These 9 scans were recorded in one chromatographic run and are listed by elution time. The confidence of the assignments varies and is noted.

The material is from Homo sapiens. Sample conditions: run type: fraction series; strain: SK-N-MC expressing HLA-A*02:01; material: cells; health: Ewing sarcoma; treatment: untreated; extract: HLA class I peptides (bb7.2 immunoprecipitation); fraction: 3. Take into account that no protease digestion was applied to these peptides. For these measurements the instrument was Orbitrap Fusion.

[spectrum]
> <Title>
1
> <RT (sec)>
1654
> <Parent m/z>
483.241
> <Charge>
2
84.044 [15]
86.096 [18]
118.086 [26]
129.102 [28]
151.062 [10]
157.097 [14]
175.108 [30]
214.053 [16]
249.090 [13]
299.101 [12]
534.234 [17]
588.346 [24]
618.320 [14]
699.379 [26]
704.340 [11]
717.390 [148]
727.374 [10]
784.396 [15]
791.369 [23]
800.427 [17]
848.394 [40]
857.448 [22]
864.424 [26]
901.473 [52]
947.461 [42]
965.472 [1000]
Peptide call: TM(+15.99)ERIGSGV
Est. probability: 0.99
Peaks accounted for: [(84.044, "Imm-E-H2O"), (86.096, "Imm-L/I"), (118.086, "y1"), (157.097, "y2-H2O"), (175.108, "y2"), (249.090, "b2"), (534.234, "b4"), (588.346, "y6"), (699.379, "y7-H2O"), (704.340, "b6"), (717.390, "y7"), (727.374, "b7-CH4SO"), (784.396, "b8-CH4SO"), (791.369, "b7"), (800.427, "y8-CH4SO"), (848.394, "b8"), (864.424, "y8"), (965.472, "parent")]

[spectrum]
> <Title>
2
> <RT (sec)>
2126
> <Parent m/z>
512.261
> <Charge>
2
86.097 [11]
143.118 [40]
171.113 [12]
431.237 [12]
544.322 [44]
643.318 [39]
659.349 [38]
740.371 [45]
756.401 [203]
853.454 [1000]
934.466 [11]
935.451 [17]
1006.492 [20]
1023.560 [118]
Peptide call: KLFQSDTNA
Est. probability: 0.60
Peaks accounted for: [(86.097, "Imm-L/I"), (934.466, "b8")]

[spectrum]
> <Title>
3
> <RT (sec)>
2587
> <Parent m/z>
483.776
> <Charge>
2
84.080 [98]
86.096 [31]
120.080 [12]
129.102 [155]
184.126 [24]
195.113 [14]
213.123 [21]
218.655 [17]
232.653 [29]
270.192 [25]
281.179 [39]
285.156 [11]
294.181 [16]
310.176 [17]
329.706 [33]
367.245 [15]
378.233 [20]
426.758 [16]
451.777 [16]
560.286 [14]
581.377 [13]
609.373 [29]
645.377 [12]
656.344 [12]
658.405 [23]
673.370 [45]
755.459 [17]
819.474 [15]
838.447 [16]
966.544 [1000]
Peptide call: KM(+15.99)LGNIKF
Est. probability: 0.90
Peaks accounted for: [(84.080, "Imm-K-NH3"), (86.096, "Imm-L/I"), (120.080, "Imm-F"), (294.181, "y2"), (451.777, "parent-CH4SO^2"), (560.286, "b5"), (609.373, "b6-CH4SO"), (645.377, "a6"), (656.344, "b6-NH3"), (673.370, "b6"), (838.447, "y7"), (966.544, "parent")]

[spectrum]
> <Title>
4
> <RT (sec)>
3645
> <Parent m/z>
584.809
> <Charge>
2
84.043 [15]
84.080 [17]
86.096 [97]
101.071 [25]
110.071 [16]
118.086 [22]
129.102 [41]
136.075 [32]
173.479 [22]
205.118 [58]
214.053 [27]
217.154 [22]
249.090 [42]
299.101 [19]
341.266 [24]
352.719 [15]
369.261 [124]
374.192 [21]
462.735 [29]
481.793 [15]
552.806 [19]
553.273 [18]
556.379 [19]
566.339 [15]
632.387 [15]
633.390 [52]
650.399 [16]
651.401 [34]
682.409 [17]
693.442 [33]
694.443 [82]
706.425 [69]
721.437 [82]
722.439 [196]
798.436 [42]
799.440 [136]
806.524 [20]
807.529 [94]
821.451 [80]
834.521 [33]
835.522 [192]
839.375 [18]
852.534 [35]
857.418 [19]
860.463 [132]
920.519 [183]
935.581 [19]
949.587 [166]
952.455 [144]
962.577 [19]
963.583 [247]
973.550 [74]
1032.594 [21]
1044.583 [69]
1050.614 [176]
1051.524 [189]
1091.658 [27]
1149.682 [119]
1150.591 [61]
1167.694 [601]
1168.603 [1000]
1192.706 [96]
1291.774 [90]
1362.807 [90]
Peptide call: TM(+15.99)VDGRYLVV
Est. probability: 0.99
Peaks accounted for: [(86.096, "Imm-L/I"), (118.086, "y1"), (136.075, "Imm-Y"), (217.154, "y2"), (249.090, "b2"), (552.806, "parent-CH4SO^2"), (706.425, "y6"), (821.451, "y7"), (839.375, "b7"), (920.519, "y8"), (952.455, "b8"), (1051.524, "b9"), (1168.603, "parent")]
Probably mixed in: RVLPPSALQSV (2+), giving y2 205.118, b3 369.261, b6 650.399, b7 721.437, y8 798.436, b8 834.521, b9 962.577

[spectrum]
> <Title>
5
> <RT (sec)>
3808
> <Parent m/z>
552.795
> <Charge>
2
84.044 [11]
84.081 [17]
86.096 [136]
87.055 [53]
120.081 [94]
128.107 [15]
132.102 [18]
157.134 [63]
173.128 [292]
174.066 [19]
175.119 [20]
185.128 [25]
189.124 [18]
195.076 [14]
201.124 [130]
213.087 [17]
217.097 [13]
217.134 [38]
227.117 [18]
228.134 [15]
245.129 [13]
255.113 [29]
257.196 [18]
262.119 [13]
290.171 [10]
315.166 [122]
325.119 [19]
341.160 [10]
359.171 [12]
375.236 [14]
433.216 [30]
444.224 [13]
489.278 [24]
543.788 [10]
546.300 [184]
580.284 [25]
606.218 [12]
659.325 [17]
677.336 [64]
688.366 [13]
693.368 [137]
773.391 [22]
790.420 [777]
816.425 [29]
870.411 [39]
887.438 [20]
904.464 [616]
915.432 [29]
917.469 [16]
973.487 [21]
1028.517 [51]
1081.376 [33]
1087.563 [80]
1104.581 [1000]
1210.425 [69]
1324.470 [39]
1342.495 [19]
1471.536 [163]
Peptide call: SINPFGNSRL
Est. probability: 0.99
Peaks accounted for: [(86.096, "Imm-L/I"), (87.055, "Imm-N"), (120.081, "Imm-F"), (132.102, "y1"), (173.128, "a2"), (201.124, "b2"), (217.134, "int PF-CO"), (228.134, "int IN"), (245.129, "int PF"), (315.166, "b3"), (359.171, "int NPF"), (375.236, "y3"), (444.224, "y8-NH3^2"), (489.278, "y4"), (543.788, "parent-H2O^2"), (546.300, "y5"), (659.325, "int PFGNSR"), (693.368, "y6"), (773.391, "y7-NH3"), (790.420, "y7"), (887.438, "y8-NH3"), (904.464, "y8"), (973.487, "b9"), (1104.581, "parent")]

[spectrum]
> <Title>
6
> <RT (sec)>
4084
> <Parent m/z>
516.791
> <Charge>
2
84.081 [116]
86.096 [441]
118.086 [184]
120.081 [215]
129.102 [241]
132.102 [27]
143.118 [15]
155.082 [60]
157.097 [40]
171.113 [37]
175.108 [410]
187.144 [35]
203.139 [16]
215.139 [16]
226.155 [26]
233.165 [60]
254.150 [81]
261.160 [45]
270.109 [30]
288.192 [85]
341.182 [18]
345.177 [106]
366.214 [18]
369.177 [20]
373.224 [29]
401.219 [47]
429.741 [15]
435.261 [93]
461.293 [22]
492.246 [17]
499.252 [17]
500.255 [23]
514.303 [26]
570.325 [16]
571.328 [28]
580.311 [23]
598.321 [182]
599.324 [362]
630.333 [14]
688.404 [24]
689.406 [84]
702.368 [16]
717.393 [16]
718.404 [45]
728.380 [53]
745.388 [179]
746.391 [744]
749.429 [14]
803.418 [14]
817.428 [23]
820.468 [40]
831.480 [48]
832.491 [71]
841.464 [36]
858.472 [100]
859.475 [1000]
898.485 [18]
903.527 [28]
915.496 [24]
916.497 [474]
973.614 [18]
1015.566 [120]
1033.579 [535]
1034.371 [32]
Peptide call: KTDPGVFIGV
Est. probability: 0.99
Peaks accounted for: [(84.081, "Imm-K-NH3"), (86.096, "Imm-L/I"), (118.086, "y1"), (120.081, "Imm-F"), (157.097, "y2-H2O"), (175.108, "y2"), (254.150, "int PGV"), (270.109, "int DPG"), (288.192, "y3"), (345.177, "b3"), (369.177, "int DPGV"), (401.219, "int PGVF"), (429.741, "b8^2"), (435.261, "y4"), (499.252, "b5"), (514.303, "int PGVFI"), (570.325, "a6"), (571.328, "int PGVFIG"), (580.311, "b6-H2O"), (598.321, "b6"), (688.404, "y7"), (717.393, "a7"), (745.388, "b7"), (858.472, "b8"), (915.496, "b9")]

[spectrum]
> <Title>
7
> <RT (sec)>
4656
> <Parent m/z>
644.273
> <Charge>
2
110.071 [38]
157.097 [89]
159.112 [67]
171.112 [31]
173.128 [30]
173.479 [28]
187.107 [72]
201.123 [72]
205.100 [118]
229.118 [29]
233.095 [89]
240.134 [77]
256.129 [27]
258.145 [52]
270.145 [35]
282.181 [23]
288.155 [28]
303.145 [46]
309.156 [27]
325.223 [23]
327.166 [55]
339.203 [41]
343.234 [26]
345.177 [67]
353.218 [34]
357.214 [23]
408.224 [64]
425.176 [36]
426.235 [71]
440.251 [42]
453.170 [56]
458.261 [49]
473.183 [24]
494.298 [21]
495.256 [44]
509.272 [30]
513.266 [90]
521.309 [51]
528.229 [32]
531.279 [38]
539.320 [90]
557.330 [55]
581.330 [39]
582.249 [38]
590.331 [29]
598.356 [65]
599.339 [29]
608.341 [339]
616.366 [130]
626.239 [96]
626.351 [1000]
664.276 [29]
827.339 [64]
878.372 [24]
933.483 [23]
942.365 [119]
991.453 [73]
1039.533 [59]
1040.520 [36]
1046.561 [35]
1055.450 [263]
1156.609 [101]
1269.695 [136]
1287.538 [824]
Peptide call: TMLDYDM(+15.99)VHF
Est. probability: 0.90
Peaks accounted for: [(110.071, "Imm-H"), (205.100, "a2"), (233.095, "b2"), (303.145, "y2"), (528.229, "y8^2"), (664.276, "y5"), (827.339, "y6"), (878.372, "y7-CH4SO"), (942.365, "y7"), (991.453, "y8-CH4SO"), (1055.450, "y8"), (1287.538, "parent")]

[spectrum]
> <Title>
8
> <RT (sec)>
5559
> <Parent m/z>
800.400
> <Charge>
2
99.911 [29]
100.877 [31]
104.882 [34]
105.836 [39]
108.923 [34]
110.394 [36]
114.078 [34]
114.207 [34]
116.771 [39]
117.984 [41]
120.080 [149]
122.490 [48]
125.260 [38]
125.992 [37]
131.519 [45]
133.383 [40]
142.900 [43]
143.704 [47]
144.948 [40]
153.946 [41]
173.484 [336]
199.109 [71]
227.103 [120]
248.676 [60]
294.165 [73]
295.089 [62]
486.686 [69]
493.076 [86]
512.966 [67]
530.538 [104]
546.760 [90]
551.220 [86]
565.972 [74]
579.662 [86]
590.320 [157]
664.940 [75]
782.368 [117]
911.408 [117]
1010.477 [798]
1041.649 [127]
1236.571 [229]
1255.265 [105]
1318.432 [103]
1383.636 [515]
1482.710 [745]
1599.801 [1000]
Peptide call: SLDLTHDEVPEFVV
Est. probability: 0.90
Peaks accounted for: [(120.080, "Imm-F"), (199.109, "int PE-CO"), (227.103, "int PE"), (590.320, "y5"), (782.368, "b7"), (911.408, "b8"), (1010.477, "b9"), (1236.571, "b11"), (1383.636, "b12"), (1482.710, "b13")]

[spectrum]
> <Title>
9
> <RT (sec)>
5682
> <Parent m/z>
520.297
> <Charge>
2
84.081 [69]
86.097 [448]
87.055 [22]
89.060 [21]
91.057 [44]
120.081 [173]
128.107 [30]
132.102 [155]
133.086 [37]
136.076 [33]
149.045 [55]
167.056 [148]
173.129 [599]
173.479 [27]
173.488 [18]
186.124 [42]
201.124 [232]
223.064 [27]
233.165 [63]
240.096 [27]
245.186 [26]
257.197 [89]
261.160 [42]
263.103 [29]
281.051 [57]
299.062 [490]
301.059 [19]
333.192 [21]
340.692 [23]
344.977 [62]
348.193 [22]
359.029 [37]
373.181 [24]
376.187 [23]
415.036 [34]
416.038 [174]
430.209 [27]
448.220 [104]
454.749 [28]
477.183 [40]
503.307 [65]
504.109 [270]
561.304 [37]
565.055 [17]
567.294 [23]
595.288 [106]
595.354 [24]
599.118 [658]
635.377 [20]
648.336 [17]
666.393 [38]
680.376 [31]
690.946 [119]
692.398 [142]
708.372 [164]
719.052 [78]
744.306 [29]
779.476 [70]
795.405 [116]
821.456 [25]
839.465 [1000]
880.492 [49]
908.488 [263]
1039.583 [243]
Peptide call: SIFGKDFLL
Est. probability: 0.99
Peaks accounted for: [(84.081, "Imm-K-NH3"), (86.097, "Imm-L/I"), (120.081, "Imm-F"), (132.102, "y1"), (173.129, "a2"), (186.124, "int GK"), (201.124, "b2"), (233.165, "int IF-CO"), (245.186, "y2"), (261.160, "int IF"), (263.103, "int DF"), (333.192, "int FGK"), (348.193, "b3"), (376.187, "int DFL"), (448.220, "int FGKD"), (454.749, "b8^2"), (635.377, "y5"), (648.336, "b6"), (692.398, "y6"), (795.405, "b7"), (821.456, "y7-H2O"), (839.465, "y7"), (880.492, "a8"), (908.488, "b8"), (1039.583, "parent")]